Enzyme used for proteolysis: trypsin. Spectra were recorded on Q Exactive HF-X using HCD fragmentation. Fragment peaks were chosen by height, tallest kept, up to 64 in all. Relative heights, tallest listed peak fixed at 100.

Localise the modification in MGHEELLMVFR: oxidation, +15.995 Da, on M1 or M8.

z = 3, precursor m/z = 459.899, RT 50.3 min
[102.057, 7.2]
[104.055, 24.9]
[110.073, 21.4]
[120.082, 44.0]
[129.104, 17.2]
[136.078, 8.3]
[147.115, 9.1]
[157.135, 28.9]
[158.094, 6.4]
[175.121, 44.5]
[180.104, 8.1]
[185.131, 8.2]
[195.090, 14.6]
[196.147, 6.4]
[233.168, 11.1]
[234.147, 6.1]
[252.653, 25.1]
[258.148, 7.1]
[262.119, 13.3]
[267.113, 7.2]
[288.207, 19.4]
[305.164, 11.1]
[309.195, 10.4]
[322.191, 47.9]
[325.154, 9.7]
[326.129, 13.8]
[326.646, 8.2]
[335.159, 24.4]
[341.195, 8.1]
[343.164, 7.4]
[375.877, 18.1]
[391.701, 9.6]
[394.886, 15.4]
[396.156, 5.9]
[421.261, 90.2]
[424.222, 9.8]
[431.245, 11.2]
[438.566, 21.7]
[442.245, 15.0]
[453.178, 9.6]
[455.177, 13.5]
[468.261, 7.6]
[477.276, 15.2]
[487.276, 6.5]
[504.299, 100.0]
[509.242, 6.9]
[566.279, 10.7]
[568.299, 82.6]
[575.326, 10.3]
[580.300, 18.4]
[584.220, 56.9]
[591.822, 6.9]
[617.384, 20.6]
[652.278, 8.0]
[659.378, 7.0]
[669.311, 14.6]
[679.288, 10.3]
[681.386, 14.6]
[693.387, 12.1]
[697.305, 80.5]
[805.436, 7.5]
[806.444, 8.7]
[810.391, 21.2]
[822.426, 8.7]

For y(4) at 568.299, b(5) at 584.220 and b(6) at 697.305, M8 gives a match and placement on M1 gives none. M8 is the site: MGHEELLM[+15.9949]VFR.

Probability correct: 0.99
Peaks accounted for:
m/z 102.057: E immonium
m/z 104.055: M immonium
m/z 110.073: H immonium
m/z 120.082: F immonium
m/z 158.094: y(1)-NH3
m/z 175.121: y(1)
m/z 195.090: internal GH
m/z 267.113: internal HE
m/z 305.164: y(2)-NH3
m/z 309.195: y(5)-CH4SO²⁺
m/z 322.191: y(2)
m/z 326.129: b(3)
m/z 341.195: y(5)²⁺
m/z 396.156: internal HEE
m/z 421.261: y(3)
m/z 438.566: precursor-CH4SO³⁺
m/z 453.178: internal GHEE
m/z 455.177: b(4)
m/z 504.299: y(4)-CH4SO
m/z 509.242: internal HEEL
m/z 568.299: y(4)
m/z 584.220: b(5)
m/z 617.384: y(5)-CH4SO
m/z 669.311: a(6)
m/z 679.288: b(6)-H2O
m/z 681.386: y(5)
m/z 697.305: b(6)
m/z 810.391: b(7)